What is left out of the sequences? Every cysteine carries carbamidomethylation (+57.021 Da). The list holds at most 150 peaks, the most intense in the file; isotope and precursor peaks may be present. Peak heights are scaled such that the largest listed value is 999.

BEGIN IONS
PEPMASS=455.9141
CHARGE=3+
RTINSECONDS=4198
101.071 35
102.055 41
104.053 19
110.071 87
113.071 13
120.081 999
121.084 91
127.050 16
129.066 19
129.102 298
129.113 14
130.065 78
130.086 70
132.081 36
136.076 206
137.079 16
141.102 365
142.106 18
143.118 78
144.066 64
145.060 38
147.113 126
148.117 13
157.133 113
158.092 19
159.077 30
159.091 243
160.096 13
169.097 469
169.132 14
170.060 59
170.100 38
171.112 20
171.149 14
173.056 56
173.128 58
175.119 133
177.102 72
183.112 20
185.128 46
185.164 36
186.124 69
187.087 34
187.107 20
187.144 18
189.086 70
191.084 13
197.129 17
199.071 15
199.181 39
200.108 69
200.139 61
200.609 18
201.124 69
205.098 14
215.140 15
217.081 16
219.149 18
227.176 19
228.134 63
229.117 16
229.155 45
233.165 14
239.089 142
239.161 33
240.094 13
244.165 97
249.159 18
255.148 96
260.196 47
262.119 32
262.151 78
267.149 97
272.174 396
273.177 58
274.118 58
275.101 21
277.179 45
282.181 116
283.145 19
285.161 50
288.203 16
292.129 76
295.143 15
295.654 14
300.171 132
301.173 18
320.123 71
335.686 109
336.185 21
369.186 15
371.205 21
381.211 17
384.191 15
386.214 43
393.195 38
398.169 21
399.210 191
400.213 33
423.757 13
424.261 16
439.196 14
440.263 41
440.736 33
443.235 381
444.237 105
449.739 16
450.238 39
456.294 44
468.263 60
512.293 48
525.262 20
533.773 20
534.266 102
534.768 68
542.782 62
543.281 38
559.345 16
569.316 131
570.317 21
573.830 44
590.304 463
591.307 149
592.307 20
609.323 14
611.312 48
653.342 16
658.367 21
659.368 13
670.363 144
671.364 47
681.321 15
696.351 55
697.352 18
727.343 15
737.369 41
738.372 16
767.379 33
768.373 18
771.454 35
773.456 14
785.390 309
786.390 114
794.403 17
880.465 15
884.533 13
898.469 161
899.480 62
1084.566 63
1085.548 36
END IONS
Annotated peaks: 175.119 is y1, 262.151 is y2, 399.210 is y3, 200.108 is y3^2+, 512.293 is y4, 569.316 is y5, 285.161 is y5^2+, 670.363 is y6, 335.686 is y6^2+, 785.390 is y7, 393.195 is y7^2+, 898.469 is y8, 449.739 is y8^2+, 542.782 is y9^2+, 169.097 is b2, 282.181 is b3, 468.263 is b4, 158.092 is y1-NH3, 653.342 is y6-NH3, 767.379 is y7-H2O, 384.191 is y7-H2O^2+, 880.465 is y8-H2O, 440.736 is y8-H2O^2+, 533.773 is y9-H2O^2+, 534.266 is y9-NH3^2+, 141.102 is a2, 440.263 is a4, 450.238 is p-NH3^3+, 371.205 is AIW internal, 110.071 is immonium H, 129.113 is immonium R, 159.091 is immonium W, 142.106 is a2 isotope, 160.096 is immonium W isotope, 170.100 is b2 isotope, 200.609 is y3^2+ isotope, 336.185 is y6^2+ isotope, 400.213 is y3 isotope, 534.768 is y9-NH3^2+ isotope, 543.281 is y9^2+ isotope, 570.317 is y5 isotope, 671.364 is y6 isotope, 786.390 is y7 isotope, 899.480 is y8 isotope
Best hit: PAIWIDTGIHSR
Probability: 0.99
PTMs: none
Elemental formula: C62H96N18O17
Precursor mass error: +0.3 ppm
Cleavages seen: 10 of 11
Measured neutral mass: 1364.720 Da
Order not fixed by the main ion series: P1-A2

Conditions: The enzyme used for digestion was trypsin.